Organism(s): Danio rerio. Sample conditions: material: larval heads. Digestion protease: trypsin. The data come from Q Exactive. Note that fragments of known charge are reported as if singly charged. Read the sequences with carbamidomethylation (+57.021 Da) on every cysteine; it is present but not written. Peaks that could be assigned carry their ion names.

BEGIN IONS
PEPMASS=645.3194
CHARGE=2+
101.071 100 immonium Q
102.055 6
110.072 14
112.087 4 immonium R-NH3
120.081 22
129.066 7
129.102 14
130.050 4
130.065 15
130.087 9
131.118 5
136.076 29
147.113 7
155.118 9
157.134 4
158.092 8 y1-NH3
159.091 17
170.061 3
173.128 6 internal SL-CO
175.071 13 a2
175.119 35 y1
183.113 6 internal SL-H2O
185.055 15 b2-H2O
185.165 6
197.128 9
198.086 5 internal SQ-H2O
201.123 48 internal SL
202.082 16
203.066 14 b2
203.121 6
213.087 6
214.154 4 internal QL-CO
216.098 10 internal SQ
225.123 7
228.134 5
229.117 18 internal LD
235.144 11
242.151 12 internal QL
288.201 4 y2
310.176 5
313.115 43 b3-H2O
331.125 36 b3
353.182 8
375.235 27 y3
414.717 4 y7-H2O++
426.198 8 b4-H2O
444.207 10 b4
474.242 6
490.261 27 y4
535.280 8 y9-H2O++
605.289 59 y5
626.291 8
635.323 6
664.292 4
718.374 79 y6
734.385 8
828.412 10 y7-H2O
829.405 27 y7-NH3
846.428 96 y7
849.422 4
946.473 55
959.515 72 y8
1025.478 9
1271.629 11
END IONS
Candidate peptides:
1) DSQLQLDDSLR, probability 99%
Modifications: none
Chemical formula: C52H88N16O22
Theoretical neutral mass: 1288.6259 Da
Mass error: -1.3 ppm
Bond coverage: 9 of 10
Protein's organism: Danio rerio